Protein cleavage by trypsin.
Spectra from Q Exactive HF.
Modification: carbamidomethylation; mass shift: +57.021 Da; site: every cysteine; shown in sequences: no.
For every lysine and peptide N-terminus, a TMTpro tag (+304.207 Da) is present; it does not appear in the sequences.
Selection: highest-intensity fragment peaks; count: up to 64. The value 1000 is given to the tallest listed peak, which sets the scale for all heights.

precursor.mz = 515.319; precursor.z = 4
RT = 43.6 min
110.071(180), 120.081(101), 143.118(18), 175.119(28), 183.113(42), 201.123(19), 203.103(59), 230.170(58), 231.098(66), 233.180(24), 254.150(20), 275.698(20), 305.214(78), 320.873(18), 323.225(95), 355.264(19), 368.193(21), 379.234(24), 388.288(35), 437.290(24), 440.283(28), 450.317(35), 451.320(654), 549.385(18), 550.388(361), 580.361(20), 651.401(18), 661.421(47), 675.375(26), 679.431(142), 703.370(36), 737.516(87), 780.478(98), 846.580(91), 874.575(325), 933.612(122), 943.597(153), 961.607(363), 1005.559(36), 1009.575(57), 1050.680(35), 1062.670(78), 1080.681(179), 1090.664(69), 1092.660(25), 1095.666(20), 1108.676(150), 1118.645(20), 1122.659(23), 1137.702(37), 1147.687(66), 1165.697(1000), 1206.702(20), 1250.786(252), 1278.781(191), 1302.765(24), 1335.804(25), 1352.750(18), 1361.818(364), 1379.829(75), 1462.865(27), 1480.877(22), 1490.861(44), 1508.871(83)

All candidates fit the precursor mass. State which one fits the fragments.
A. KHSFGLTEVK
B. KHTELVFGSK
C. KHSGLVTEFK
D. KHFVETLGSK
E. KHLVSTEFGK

A, KHSFGLTEVK. Totals of matched b and y ions: 13 for A, 3 for B, 4 for C, 3 for D and 3 for E.

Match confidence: 0.99
Fragment ions: y1 451.320, y2 550.388, y2 2+ 275.698, y3 679.431, y4 780.478, b1 737.516, b2 874.575, b3 961.607, b4 1108.676, b5 1165.697, b6 1278.781, b7 1379.829, b8 1508.871, y3-H2O 661.421, b3-H2O 943.597, b4-H2O 1090.664, b5-H2O 1147.687, b7-H2O 1361.818, b8-H2O 1490.861, a2 846.580, a3 933.612, a4 1080.681, a5 1137.702, a6 1250.786, a8 1480.877, int TE-CO 203.103, int TE 231.098, H immonium 110.071, F immonium 120.081, cleaved tag 305.214